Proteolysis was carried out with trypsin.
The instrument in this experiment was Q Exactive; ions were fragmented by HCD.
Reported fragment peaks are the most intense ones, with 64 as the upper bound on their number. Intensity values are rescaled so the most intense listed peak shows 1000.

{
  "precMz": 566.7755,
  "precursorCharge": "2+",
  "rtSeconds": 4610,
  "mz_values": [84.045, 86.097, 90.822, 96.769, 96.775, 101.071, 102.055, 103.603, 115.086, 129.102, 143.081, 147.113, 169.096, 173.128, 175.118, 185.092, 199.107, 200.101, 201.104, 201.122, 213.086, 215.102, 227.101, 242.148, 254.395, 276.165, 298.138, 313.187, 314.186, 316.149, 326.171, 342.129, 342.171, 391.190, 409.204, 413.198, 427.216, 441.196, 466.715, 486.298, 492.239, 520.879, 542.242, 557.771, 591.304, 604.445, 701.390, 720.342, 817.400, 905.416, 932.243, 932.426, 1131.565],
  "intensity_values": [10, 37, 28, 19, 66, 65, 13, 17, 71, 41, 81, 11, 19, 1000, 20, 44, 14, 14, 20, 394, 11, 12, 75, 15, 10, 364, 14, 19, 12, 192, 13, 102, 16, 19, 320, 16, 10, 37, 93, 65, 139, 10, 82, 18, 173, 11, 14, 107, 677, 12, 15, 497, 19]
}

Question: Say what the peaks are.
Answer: 175.118: y1 +R | 276.165: y2 +T | 391.190: y3 +D | 492.239: y4 +T | 591.304: y5 +V | 720.342: y6 +E | 817.400: y7 +P | 409.204: y7^2 | 932.426: y8 +D | 466.715: y8^2 | 201.122: b2 +TV | 316.149: b3 +D | 413.198: b4 +P | 542.242: b5 +E | 298.138: b3-H2O | 173.128: a2 | 557.771: precursor-H2O^2 | 185.092: internal-DP-CO | 199.107: internal-PE-CO | 213.086: internal-DP | 215.102: internal-VD | 227.101: internal-PE | 326.171: internal-PEV | 342.129: internal-DPE | 427.216: internal-PEVT | 441.196: internal-VDPE | 84.045: immonium E-H2O | 102.055: immonium E

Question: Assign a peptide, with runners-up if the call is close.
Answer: TVDPEVTDTR (confidence 99%)

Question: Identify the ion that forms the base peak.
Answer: Identity of m/z 173.128: a2 - the first 2 residues (TV), charge 1+, minus CO.

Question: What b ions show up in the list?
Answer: b2, b3, b4 and b5.